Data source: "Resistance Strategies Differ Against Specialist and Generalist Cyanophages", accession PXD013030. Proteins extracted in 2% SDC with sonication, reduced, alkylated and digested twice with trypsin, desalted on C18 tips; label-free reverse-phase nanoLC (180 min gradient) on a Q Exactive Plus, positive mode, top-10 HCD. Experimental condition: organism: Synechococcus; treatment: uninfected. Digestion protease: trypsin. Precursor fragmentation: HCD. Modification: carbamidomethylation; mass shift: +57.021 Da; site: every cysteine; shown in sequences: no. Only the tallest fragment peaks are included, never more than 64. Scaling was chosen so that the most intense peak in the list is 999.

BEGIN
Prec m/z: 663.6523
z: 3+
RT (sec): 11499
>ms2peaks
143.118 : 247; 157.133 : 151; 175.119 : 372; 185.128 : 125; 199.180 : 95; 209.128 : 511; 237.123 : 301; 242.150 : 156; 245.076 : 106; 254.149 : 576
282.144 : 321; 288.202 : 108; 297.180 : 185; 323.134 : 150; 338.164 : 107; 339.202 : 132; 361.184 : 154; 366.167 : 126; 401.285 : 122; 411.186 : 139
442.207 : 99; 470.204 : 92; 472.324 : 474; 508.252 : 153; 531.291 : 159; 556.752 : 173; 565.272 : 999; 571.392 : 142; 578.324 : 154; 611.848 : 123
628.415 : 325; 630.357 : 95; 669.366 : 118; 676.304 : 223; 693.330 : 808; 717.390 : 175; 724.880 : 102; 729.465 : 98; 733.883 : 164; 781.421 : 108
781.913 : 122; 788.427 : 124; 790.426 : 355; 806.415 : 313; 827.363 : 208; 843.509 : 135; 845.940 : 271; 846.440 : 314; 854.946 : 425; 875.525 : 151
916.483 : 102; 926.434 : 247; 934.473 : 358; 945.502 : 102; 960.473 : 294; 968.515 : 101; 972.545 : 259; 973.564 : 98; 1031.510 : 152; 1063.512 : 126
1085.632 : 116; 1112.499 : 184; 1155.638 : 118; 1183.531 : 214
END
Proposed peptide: (-17.03)-QPNFDKNVEGALQGFGER
Reliability: 0.99
Modifications: cyclisation to pyroglutamate on the N-terminus
Molecular formula: C87H129N25O29
Precursor error: -1.9 ppm
Intensity explained: 37%
Bonds covered: 12 of 17
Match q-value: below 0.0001
Neutral mass: 1987.935 Da
Identified fragments:
565.27  y5
693.33  y6
175.12  y1
934.47  y9
806.42  y7
926.43  b8
676.30  y6-NH3
1183.53  b11
827.36  b7
1112.50  b10
556.75  b10^2+
242.15  internal-GAL
361.18  y3
508.25  y4
323.13  b3
1063.51  y10
338.16  y6-H2O^2+
442.21  a4
470.20  b4